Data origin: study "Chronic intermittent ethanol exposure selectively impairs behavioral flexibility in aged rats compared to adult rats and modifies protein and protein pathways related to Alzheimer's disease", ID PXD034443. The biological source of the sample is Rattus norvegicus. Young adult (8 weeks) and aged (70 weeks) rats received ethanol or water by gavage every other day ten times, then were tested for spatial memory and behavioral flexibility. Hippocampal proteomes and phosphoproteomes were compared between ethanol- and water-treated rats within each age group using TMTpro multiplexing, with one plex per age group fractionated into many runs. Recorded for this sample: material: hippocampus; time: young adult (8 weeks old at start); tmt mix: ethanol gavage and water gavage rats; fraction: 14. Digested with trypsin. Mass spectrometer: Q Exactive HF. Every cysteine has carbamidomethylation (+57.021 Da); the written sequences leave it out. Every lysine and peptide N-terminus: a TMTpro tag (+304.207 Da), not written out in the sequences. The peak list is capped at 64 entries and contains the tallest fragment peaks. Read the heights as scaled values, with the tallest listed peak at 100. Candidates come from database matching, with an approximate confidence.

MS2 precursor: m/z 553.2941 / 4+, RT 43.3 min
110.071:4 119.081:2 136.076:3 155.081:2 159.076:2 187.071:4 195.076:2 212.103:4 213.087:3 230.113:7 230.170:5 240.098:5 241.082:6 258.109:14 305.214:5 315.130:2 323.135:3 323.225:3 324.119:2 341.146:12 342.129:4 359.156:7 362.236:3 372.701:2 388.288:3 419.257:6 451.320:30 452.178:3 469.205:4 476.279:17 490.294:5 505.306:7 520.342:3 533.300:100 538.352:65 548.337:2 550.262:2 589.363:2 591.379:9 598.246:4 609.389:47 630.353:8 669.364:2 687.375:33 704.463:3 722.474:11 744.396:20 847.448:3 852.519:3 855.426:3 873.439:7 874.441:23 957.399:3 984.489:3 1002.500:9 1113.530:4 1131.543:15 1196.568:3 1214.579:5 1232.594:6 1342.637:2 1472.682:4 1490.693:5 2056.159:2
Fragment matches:
451.32: y1 +K
538.35: y2 +S
609.39: y3 +A
722.47: y4 +L
490.29: y6²⁺ +QE
669.36: y9²⁺ +QET
362.24: b1 +G
419.26: b2 +G
476.28: b3 +G
533.30: b4 +G
630.35: b5 +P
687.38: b6 +G
744.40: b7 +G
873.44: b8 +E
520.34: y2-H2O
591.38: y3-H2O
704.46: y4-H2O
855.43: b8-H2O
505.31: a4
155.08: internal GP
159.08: internal AS
187.07: internal GE
212.10: internal GGP
230.11: internal TQ
240.10: internal EQ-H2O
258.11: internal EQ
315.13: internal GEQ
341.15: internal PGGE
359.16: internal QET
469.21: internal PGGEQ
598.25: internal PGGEQE
305.21: intact tag
Shortlist:
1) GGGGPGGEQETQELASK, 0.99
Elemental formula: C80[13C]14H154N22[15N]4O34
Precursor mass error: +0.0 ppm
Intensity explained: 76%
Bond coverage: 13 of 16
Observed mass: 2209.147 Da
Order taken from the database: Q9-T11, Q12-E13